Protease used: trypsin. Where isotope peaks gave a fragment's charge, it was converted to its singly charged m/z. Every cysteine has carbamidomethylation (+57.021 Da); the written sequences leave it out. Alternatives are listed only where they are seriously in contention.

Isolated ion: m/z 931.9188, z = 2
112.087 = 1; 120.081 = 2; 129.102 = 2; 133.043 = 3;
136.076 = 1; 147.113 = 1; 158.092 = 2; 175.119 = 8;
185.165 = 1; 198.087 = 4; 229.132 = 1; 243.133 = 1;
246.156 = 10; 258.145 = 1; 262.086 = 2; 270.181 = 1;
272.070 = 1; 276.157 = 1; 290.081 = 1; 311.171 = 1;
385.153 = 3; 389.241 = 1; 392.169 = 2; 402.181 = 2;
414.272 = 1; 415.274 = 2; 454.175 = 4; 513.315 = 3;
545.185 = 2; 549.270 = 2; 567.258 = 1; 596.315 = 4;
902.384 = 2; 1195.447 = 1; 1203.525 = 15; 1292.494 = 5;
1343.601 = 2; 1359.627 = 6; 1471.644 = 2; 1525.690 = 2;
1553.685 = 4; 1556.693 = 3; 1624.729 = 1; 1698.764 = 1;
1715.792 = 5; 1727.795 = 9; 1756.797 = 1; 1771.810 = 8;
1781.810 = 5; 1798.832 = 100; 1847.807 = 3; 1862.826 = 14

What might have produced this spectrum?
1. M(ox)NIERPGFGYFCEAR, probability 99%

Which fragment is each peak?
1203.525 [y10]; 1862.826 [precursor]; 246.156 [y2]; 175.119 [y1]; 1359.627 [y11]; 1715.792 [y14]; 1553.685 [b13-CH4SO]; 198.087 [b2-CH4SO]; 596.315 [b5-CH4SO]; 133.043 [immonium C(cam)]; 262.086 [b2]; 120.081 [immonium F]; 1471.644 [y12-NH3]; 158.092 [y1-NH3]; 902.384 [y7]; 1698.764 [y14-NH3]; 136.076 [immonium Y]; 311.171 [b3-CH4SO]; 112.087 [immonium R-NH3]; 229.132 [y2-NH3]; 1624.729 [b14-CH4SO]

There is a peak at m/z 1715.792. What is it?
The peak at m/z 1715.792 is the ion y14, which here means the last 14 residues (NIERPGFGYFCEAR), charge 1+.

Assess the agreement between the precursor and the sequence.
Computed m/z 931.9193, giving -0.5 ppm error.

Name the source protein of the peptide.
NADH dehydrogenase [ubiquinone] 1 alpha subcomplex subunit 8 (LOC118280021, A0A2H1VPT1, Spodoptera frugiperda), residues 118 to 132.